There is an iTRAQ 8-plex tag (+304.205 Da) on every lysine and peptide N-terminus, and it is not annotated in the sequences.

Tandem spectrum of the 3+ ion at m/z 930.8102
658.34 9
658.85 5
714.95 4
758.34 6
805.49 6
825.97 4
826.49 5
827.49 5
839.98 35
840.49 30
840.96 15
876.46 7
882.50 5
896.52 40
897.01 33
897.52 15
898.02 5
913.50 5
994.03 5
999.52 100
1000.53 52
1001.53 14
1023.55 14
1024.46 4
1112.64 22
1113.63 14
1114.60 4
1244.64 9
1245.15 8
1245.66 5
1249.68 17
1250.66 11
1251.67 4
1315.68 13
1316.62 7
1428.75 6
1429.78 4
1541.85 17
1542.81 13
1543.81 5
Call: EQ[Deamidated]QNAFYEILHLPNLNEEQR, probability 40%; or EQQN[Deamidated]AFYEILHLPNLNEEQR, probability 35%; or EQQ[Deamidated]NAFYEILHLPNLNEEQR, probability 20%
Fragment annotation (best match):
- y5-NH3 or b8++, 658.34
- b4, 805.49
- b11++, 839.98
- b5, 876.46
- b12++, 896.52
- y8, 999.52
- y8 13C, 1000.53
- b6, 1023.55
- b6 13C, 1024.46
- y9, 1112.64
- y9 13C, 1113.63
- b18++, 1244.64
- y10, 1249.68
- y10 13C, 1250.66
- b8, 1315.68
- b8 13C, 1316.62
- b9, 1428.75
- b9 13C, 1429.78
- b10, 1541.85
- b10 13C, 1542.81

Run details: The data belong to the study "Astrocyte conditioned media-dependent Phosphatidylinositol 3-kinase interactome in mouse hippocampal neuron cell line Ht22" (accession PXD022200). Organism(s): Mus musculus. Enzymatic digestion was performed using trypsin. Instrument used: Orbitrap Fusion. Fragmentation used: CID. Fragment m/z values are accurate only to about 0.5.